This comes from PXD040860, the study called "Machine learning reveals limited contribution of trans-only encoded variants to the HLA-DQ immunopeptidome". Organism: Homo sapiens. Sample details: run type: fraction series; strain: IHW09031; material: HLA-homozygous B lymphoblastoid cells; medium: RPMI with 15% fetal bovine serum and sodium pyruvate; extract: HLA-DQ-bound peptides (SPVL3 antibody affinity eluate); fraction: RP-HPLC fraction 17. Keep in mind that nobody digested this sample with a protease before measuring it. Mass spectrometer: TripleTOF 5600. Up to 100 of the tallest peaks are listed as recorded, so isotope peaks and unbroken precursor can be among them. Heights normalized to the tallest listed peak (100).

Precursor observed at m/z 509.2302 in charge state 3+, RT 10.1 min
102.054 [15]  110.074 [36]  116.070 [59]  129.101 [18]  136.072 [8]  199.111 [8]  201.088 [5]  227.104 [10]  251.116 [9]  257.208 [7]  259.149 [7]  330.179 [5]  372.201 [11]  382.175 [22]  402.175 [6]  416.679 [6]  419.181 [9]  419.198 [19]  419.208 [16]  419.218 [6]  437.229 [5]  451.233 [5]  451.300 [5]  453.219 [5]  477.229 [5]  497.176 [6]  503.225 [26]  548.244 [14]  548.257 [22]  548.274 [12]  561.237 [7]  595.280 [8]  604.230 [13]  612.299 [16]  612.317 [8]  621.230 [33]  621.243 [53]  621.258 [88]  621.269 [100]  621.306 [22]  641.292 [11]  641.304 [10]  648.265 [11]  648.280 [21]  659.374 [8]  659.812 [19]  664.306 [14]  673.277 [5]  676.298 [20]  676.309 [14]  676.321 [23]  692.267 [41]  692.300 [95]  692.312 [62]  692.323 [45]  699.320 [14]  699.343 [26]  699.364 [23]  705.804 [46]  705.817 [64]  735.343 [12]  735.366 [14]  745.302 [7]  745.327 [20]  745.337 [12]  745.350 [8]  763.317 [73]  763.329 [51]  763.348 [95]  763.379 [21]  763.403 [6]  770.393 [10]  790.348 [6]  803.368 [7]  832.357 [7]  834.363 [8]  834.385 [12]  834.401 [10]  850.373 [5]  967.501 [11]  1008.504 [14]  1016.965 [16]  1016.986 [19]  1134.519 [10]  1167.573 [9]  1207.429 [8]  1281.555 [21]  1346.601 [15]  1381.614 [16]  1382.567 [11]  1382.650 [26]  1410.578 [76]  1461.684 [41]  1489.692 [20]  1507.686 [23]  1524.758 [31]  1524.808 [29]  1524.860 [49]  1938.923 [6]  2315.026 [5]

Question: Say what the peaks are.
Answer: 102.05 = imm(E) | 116.07 = y1 | 227.10 = y2-H2O | 372.20 = int(SQR) | 382.18 = b7²⁺ | 402.18 = b3-NH3 | 416.68 = b8-H2O²⁺ | 419.21 = b3 | 453.22 = y8²⁺ | 503.23 = precursor-H2O³⁺ | 548.24 = y4 | 561.24 = int(QRM(ox)E) | 604.23 = b5-NH3 | 612.32 = y5-CH4SO | 621.26 = b5 | 641.29 = b11²⁺ | 664.31 = a6 | 676.30 = y12-H2O²⁺ | 676.31 = y5 | 692.30 = b6 | 699.34 = y6-CH4SO | 705.80 = b12²⁺ | 735.34 = a7 | 745.33 = b7-H2O | 763.33 = b7 | 763.35 = y6 | 832.36 = b8-H2O | 834.39 = y7 | 850.37 = b8 | 1134.52 = b10 | 1281.56 = b11 | 1346.60 = b12-CH4SO | 1410.58 = b12

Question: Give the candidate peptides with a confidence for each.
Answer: RFDSDAASQRM(ox)EP
Match probability: 0.99

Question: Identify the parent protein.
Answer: HLA class I histocompatibility antigen, A alpha chain (HLA-A, P04439), residues 59 to 71.